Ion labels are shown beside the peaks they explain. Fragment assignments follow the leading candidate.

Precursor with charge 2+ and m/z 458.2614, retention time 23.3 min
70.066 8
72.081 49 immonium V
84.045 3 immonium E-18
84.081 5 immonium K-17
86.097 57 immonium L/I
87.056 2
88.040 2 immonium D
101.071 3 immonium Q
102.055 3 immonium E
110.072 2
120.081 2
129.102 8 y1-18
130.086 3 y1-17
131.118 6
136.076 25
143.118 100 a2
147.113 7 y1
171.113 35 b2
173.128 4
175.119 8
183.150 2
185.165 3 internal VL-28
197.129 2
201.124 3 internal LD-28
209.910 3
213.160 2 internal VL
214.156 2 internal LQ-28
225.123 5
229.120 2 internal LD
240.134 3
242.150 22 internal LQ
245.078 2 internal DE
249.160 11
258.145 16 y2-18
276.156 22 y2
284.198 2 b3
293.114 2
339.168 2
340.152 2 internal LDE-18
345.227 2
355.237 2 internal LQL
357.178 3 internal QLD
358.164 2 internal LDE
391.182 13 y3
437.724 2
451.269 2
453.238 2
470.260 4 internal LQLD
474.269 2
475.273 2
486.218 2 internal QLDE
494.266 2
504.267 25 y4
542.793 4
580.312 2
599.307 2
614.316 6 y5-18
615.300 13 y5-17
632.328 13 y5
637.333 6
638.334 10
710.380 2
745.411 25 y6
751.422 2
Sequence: AVLQLDEK [99%]
PTMs: none | Chemical formula: C40H70N10O14 | Precursor error: +1.0 ppm | Backbone bonds with an ion: 6 of 7 | Neutral mass: 914.508 Da | Stretches of unproven order: A1-V2

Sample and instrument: This one is from Ursus arctos arctos. Plasma proteomics of wild subadult Scandinavian brown bears sampled during hibernation (winter) and in the active state (summer). Paired winter and summer samples from the same bears allow identification of proteins linked to hibernation physiology. Conditions of this sample: material: blood plasma (EDTA); extract: 50K MWCO filter permeate. Peptides were generated by digestion with trypsin. These are HCD spectra acquired on Q Exactive HF.